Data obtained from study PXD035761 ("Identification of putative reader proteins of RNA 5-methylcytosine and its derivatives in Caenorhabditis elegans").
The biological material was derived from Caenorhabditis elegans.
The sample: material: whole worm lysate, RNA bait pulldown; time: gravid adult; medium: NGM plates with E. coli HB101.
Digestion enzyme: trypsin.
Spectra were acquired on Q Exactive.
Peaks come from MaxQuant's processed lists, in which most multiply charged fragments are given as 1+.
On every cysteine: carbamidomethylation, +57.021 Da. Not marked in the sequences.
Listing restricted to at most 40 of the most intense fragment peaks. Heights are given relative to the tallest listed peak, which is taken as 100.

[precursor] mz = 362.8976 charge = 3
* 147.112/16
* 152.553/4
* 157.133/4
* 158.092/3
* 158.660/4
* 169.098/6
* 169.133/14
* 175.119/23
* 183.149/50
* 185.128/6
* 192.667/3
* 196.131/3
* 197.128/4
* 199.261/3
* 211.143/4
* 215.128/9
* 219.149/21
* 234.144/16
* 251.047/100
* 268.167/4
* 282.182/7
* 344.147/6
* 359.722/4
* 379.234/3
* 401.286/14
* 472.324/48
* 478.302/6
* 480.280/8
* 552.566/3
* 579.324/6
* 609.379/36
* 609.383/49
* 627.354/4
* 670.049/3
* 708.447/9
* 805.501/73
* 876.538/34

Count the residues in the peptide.
Residue count: 10.

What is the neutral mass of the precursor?
First m/z − 1.00728, then × 3: 1085.671 Da.

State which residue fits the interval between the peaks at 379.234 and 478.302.
A residue mass of 99.068, that of valine (V), matches the observed gap of 99.068.

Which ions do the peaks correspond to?
y1	175.119
y3	401.286
y4	472.324
y5	609.383
y6	708.447
y7	805.501
y8	876.538
b2	211.143
b3	282.182
b4	379.234
b5	478.302
y1-NH3	158.092
a2	183.149
internal-IA-CO	157.133
internal-AP	169.098
internal-PV-CO	169.133
internal-IA	185.128
internal-PV	197.128
internal-APV	268.167

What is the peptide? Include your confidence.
{"PIAPVHAILR": "99%"}

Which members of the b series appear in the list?
b2, b3, b4 and b5.

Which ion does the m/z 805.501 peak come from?
You are looking at y7 at m/z 805.501, which corresponds to the last 7 residues (PVHAILR), charge 1+.

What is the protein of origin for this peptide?
Guanine nucleotide-binding protein-like 3 homolog (nst-1, Q21086), residues 341 to 350.

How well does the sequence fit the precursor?
The expected m/z is 362.8976, making the error 0.0 ppm.